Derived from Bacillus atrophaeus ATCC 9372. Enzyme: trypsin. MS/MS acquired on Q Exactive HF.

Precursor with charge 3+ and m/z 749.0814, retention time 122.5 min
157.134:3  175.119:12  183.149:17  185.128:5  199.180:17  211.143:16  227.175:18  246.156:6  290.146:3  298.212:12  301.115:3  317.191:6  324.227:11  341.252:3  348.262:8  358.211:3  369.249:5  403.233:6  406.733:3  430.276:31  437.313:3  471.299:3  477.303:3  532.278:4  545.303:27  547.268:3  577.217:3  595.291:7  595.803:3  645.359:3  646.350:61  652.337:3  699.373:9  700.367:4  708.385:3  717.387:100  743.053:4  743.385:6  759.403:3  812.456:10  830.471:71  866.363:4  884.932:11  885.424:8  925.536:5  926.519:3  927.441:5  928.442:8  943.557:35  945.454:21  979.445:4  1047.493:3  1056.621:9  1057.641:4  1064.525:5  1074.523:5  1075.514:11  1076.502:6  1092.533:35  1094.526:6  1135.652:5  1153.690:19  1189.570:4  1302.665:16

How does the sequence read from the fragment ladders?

Precursor at m/z 749.0814 and 3+, hence neutral mass 2244.222 Da.

y series, C-terminal end first, starting from the mass of water plus a proton (19.018):
y1 175.119: +156.101 = R
y2 246.156: +71.037 = A
y3 317.191: +71.035 = A
y4 430.276: +113.085 = L/I
y5 545.303: +115.027 = D
y6 646.350: +101.047 = T
y7 717.387: +71.037 = A
y8 830.471: +113.084 = L/I
y9 943.557: +113.086 = L/I
y11 1153.690: +210.133 = a gap that fits L/I + P (order open)
What remains between the final y ion and the whole peptide (MH+)? 1091.54 = an unread stretch

b ladder (N-terminus first), start = proton (1.007):
b2 227.175: +226.168 = a gap consistent with L/I + L/I
b3 298.212: +71.037 = A
b4 369.249: +71.037 = A
b6 645.359: +276.110 = a gap that fits E + F (order open)
b7 759.403: +114.044 = N
b(n) 1092.533: +333.130 = a gap that fits F + W, or M(+15.99) + W (order open)
b(n) 1302.665: +210.132 = a gap that fits L/I + P (order open)

What the steps support is {226.168}AA{276.110}N{333.130}{210.132}LLATDLAAR; they leave the rest open. Leu and Ile weigh the same, so both are written L.

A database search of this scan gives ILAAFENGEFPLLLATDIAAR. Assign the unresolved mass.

226.168: IL, 226.168 by calculation
276.110: FE, 276.111 by calculation
333.130: GEF, 333.132 by calculation
210.132: PL, 210.137 by calculation
Calculated mass 2244.215 Da; observed 2244.222 Da.

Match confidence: very strong
Assignments:
157.134  internal LA-CO
175.119  y1
183.149  internal PL-CO
185.128  internal LA
199.180  a2
211.143  internal PL
227.175  b2
246.156  y2
290.146  internal AAF
298.212  b3
301.115  internal ENG
317.191  y3
324.227  internal PLL
341.252  a4
358.211  internal FPL
369.249  b4
403.233  internal LAAF
406.733  y8-H2O++
430.276  y4
437.313  internal PLLL
471.299  internal FPLL
545.303  y5
645.359  b6
646.350  y6
699.373  y7-H2O
700.367  y7-NH3
717.387  y7
759.403  b7
812.456  y8-H2O
830.471  y8
925.536  y9-H2O
926.519  y9-NH3
928.442  b9-NH3
943.557  y9
1074.523  b10-H2O
1075.514  b10-NH3
1092.533  b10
1153.690  y11
1302.665  b12